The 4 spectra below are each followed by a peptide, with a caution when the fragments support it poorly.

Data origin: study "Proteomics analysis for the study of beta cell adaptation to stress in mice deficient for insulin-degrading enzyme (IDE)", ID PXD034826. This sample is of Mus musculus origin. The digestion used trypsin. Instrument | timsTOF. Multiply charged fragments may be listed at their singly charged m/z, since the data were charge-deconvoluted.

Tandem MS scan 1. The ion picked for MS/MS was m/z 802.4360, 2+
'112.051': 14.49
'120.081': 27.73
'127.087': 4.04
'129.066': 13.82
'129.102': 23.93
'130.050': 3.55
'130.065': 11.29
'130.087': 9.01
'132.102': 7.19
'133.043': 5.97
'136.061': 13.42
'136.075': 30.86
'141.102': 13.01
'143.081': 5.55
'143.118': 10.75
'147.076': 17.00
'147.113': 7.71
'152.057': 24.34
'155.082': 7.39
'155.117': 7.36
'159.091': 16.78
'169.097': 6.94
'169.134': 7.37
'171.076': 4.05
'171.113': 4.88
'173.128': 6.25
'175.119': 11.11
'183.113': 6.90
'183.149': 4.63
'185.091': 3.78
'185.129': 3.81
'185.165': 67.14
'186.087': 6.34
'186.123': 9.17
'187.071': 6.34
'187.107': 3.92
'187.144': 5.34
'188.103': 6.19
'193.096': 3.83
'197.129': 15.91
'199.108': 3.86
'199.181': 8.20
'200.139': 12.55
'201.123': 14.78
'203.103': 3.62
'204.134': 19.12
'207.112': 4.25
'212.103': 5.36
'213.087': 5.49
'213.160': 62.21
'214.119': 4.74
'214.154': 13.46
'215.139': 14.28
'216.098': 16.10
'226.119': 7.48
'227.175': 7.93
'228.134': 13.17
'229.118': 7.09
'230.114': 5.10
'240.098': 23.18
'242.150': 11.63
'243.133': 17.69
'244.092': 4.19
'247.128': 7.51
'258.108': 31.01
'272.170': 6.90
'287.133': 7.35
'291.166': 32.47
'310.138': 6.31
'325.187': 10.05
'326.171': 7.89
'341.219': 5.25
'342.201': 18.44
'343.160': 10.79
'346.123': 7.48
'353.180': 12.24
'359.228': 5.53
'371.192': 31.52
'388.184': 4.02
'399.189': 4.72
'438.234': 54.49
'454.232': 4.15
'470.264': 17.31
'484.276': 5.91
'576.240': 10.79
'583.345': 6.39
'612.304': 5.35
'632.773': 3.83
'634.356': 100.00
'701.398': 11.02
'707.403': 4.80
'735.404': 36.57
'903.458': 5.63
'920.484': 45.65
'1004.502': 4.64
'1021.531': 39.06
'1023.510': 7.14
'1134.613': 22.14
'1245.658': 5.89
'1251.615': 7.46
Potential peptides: {"EQLLSLSLRTSDGGK": "55%"}
Peak labels: 920.484: y9, 371.192: b3, 258.108: b2, 129.102: y1-H2O, 240.098: b2-H2O, 204.134: y2, 353.180: b3-H2O, 186.123: y2-H2O, 130.087: y1-NH3, 147.113: y1, 484.276: b4, 903.458: y9-NH3, 230.114: a2, 187.107: y2-NH3

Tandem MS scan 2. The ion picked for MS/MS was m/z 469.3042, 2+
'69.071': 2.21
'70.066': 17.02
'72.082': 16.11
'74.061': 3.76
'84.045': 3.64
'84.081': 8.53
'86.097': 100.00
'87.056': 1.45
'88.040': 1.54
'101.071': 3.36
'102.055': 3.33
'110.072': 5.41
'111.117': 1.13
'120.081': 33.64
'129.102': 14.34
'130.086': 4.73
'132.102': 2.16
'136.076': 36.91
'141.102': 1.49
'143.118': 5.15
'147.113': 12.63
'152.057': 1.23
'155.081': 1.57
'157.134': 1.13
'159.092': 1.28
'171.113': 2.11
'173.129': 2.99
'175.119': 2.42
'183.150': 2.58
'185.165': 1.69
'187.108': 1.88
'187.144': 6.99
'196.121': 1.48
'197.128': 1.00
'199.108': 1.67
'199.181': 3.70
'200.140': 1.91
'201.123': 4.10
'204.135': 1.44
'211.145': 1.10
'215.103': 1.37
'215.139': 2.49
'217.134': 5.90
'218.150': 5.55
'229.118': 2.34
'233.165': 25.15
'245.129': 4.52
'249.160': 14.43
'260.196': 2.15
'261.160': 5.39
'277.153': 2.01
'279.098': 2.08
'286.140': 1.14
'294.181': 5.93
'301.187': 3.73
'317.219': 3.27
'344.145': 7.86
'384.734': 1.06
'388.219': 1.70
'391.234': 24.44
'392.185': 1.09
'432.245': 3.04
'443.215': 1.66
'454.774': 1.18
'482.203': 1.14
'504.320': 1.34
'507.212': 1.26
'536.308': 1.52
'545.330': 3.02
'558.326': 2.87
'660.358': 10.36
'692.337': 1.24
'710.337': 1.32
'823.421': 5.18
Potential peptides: no peptide assigned

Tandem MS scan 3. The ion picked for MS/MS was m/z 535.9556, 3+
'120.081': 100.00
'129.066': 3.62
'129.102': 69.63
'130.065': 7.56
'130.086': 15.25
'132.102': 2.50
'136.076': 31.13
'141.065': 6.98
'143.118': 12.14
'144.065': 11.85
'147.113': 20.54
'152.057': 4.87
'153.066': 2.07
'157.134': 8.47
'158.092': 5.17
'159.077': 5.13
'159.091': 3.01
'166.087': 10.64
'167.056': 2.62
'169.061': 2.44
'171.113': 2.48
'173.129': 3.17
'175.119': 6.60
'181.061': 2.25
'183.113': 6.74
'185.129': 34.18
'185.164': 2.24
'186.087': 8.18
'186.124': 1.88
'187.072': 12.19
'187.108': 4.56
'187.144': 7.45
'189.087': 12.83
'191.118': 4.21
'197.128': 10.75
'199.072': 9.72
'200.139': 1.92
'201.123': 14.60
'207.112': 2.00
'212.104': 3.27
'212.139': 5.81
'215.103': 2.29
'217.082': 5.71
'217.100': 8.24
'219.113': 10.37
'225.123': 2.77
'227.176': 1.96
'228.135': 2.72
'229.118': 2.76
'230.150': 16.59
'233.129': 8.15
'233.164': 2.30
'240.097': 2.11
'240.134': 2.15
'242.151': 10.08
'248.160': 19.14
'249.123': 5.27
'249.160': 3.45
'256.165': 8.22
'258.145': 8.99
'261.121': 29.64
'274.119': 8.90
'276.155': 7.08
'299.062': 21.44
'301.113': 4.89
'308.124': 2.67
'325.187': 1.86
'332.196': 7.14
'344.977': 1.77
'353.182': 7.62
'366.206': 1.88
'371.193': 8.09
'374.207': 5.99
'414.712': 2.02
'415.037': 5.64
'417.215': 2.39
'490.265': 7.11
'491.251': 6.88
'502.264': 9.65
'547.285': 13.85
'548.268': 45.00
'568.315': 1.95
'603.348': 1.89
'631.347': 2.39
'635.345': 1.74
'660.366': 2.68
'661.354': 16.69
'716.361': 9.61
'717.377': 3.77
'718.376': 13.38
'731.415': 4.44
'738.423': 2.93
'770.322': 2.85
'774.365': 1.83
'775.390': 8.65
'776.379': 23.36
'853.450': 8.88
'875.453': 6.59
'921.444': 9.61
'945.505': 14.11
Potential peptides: unknown

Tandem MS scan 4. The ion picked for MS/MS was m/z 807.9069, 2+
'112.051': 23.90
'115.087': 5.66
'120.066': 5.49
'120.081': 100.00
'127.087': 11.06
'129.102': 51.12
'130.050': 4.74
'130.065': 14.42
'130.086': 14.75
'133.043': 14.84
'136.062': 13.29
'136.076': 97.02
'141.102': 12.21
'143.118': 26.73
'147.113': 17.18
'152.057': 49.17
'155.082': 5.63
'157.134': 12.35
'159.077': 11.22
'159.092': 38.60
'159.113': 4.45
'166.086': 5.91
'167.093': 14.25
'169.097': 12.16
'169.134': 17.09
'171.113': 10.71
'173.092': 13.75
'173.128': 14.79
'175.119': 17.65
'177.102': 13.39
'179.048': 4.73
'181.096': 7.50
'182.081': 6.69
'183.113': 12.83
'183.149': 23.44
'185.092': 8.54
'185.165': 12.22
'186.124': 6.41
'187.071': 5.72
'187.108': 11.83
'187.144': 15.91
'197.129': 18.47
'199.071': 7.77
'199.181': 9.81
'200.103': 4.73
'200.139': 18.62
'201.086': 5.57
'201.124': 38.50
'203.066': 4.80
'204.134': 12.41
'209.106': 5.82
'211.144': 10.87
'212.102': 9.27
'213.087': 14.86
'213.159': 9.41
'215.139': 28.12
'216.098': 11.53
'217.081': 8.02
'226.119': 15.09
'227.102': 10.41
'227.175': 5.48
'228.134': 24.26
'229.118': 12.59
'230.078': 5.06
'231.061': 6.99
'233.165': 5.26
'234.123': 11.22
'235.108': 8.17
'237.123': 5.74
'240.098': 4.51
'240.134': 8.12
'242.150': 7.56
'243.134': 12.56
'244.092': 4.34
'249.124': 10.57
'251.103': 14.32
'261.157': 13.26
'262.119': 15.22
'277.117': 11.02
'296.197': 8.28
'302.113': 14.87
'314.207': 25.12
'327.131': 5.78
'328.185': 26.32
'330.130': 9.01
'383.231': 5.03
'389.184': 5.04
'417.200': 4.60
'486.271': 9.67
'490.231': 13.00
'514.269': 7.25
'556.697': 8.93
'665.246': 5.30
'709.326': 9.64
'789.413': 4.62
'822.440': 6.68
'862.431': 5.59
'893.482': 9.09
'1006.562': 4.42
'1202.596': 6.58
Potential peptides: none found